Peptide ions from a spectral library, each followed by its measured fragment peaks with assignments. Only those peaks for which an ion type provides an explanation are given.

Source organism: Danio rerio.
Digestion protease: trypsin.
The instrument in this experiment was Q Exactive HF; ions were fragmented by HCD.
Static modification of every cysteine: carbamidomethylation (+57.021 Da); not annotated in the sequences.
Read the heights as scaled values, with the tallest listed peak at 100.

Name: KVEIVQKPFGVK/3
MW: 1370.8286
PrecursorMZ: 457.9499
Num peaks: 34
120.08 11 F immonium
129.10 100 y_1-H2O
130.09 22 y_1-NH3
147.11 27 y_1
201.12 7 internal VE-CO
211.14 6 b_2-NH3
215.14 10 internal EI-CO
228.13 6 internal VQ
229.12 15 internal VE
243.13 7 internal EI
274.17 10 y_5^2
302.15 13 internal PFG
303.20 9 y_3
340.19 9 b_3-NH3
342.20 7 internal VEI
373.22 10 internal KPF
401.22 11 internal PFGV
450.27 9 y_4
451.78 5 y_8^2
452.28 15 prec-NH3^3
453.27 10 b_4-NH3
470.30 10 b_4
508.32 6 y_9^2
547.32 57 y_5
552.34 7 b_5-NH3
563.83 8 b_10^2
569.37 11 b_5
572.84 11 y_10^2
622.38 17 y_11^2
675.42 13 y_6
680.39 7 b_6-NH3
786.46 6 y_7-NH3
803.48 11 y_7
902.54 10 y_8
Conf.: 99%

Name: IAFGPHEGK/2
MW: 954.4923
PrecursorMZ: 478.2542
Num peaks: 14
110.07 39 H immonium
120.08 54 F immonium
129.10 34 y_1-H2O
130.09 13 y_1-NH3
147.11 20 y_1
157.13 64 a_2
185.13 52 b_2
386.19 35 y_7^2
421.71 13 y_8^2
470.24 16 y_4
567.29 31 y_5
624.31 54 y_6
771.38 100 y_7
842.42 69 y_8
Conf.: 99%

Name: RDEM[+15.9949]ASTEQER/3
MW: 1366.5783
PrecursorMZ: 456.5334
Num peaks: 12
175.12 38 y_1
272.14 24 b_2
274.61 61 b_4^2
401.18 76 b_3
432.22 48 y_3
484.22 20 y_8^2
548.22 90 b_4
561.26 56 y_4
591.26 26 a_5
619.25 42 b_5
662.31 100 y_5
749.34 39 y_6
Conf.: 99%

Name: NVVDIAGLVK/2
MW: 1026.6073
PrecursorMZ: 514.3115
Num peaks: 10
129.10 32 y_1-H2O
147.11 26 y_1
186.12 100 a_2
214.12 31 b_2
246.18 11 y_2
270.18 46 internal GLV
313.19 8 b_3
600.41 14 y_6
715.44 26 y_7
814.51 62 y_8
Conf.: 99%

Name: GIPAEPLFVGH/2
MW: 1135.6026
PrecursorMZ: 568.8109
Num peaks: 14
110.07 34 H immonium
120.08 44 F immonium
143.12 55 a_2
156.08 32 y_1
171.11 14 b_2
213.10 35 y_2
298.14 64 internal PAE
312.17 26 y_3
358.21 15 internal PLF
459.24 20 y_4
483.76 55 y_9^2
669.37 100 y_6
798.42 19 y_7
869.45 20 y_8
Conf.: 99%